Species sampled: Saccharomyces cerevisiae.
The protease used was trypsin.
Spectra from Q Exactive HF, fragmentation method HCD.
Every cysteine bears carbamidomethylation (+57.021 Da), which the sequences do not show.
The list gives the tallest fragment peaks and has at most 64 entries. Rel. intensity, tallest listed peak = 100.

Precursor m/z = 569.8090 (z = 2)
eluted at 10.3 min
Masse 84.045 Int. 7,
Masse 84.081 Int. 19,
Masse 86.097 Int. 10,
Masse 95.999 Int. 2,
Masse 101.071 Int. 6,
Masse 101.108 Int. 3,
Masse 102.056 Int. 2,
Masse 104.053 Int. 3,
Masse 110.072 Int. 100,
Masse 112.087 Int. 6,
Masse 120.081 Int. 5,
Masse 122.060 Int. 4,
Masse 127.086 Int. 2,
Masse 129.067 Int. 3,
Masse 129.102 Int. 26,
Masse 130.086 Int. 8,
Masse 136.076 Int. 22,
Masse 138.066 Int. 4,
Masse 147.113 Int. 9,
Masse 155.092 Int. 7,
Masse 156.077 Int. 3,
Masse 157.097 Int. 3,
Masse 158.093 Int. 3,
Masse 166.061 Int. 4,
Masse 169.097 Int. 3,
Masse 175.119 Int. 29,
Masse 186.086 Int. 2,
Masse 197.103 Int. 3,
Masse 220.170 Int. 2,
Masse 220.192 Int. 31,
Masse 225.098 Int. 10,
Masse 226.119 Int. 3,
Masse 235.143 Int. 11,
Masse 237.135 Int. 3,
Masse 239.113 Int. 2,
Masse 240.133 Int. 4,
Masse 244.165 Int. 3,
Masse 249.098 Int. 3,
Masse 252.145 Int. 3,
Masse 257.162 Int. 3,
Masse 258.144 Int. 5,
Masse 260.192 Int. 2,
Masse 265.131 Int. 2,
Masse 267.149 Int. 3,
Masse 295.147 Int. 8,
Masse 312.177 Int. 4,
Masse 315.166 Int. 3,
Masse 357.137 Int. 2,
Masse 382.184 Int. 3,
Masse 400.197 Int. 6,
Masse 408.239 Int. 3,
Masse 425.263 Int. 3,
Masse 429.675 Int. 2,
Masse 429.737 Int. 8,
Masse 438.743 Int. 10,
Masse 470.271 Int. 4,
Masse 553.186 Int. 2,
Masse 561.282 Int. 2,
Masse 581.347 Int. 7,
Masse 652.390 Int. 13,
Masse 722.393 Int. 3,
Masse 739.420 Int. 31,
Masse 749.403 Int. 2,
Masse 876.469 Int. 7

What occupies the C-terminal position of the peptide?
Arginine, R.

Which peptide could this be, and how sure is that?
YVHSAGVIHR
Confidence: almost certain

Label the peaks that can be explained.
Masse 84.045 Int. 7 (unknown),
Masse 84.081 Int. 19 (unknown),
Masse 86.097 Int. 10 (immonium L/I),
Masse 95.999 Int. 2 (unknown),
Masse 101.071 Int. 6 (internal AG-CO),
Masse 101.108 Int. 3 (unknown),
Masse 102.056 Int. 2 (unknown),
Masse 104.053 Int. 3 (unknown),
Masse 110.072 Int. 100 (immonium H),
Masse 112.087 Int. 6 (immonium R-NH3),
Masse 120.081 Int. 5 (unknown),
Masse 122.060 Int. 4 (unknown),
Masse 127.086 Int. 2 (unknown),
Masse 129.067 Int. 3 (internal AG),
Masse 129.102 Int. 26 (internal GV-CO),
Masse 130.086 Int. 8 (unknown),
Masse 136.076 Int. 22 (immonium Y),
Masse 138.066 Int. 4 (unknown),
Masse 147.113 Int. 9 (unknown),
Masse 155.092 Int. 7 (unknown),
Masse 156.077 Int. 3 (unknown),
Masse 157.097 Int. 3 (internal GV),
Masse 158.093 Int. 3 (y(1)-NH3+),
Masse 166.061 Int. 4 (unknown),
Masse 169.097 Int. 3 (unknown),
Masse 175.119 Int. 29 (y(1)+),
Masse 186.086 Int. 2 (unknown),
Masse 197.103 Int. 3 (internal HS-CO),
Masse 220.170 Int. 2 (unknown),
Masse 220.192 Int. 31 (unknown),
Masse 225.098 Int. 10 (internal HS),
Masse 226.119 Int. 3 (unknown),
Masse 235.143 Int. 11 (a(2)+),
Masse 237.135 Int. 3 (internal VH),
Masse 239.113 Int. 2 (unknown),
Masse 240.133 Int. 4 (unknown),
Masse 244.165 Int. 3 (unknown),
Masse 249.098 Int. 3 (unknown),
Masse 252.145 Int. 3 (unknown),
Masse 257.162 Int. 3 (unknown),
Masse 258.144 Int. 5 (unknown),
Masse 260.192 Int. 2 (unknown),
Masse 265.131 Int. 2 (unknown),
Masse 267.149 Int. 3 (unknown),
Masse 295.147 Int. 8 (y(2)-NH3+),
Masse 312.177 Int. 4 (y(2)+),
Masse 315.166 Int. 3 (internal SAGV),
Masse 357.137 Int. 2 (unknown),
Masse 382.184 Int. 3 (b(3)-H2O+),
Masse 400.197 Int. 6 (b(3)+),
Masse 408.239 Int. 3 (y(3)-NH3+),
Masse 425.263 Int. 3 (y(3)+),
Masse 429.675 Int. 2 (unknown),
Masse 429.737 Int. 8 (y(8)-H2O++),
Masse 438.743 Int. 10 (y(8)++),
Masse 470.271 Int. 4 (unknown),
Masse 553.186 Int. 2 (unknown),
Masse 561.282 Int. 2 (unknown),
Masse 581.347 Int. 7 (y(5)+),
Masse 652.390 Int. 13 (y(6)+),
Masse 722.393 Int. 3 (y(7)-NH3+),
Masse 739.420 Int. 31 (y(7)+),
Masse 749.403 Int. 2 (unknown),
Masse 876.469 Int. 7 (y(8)+)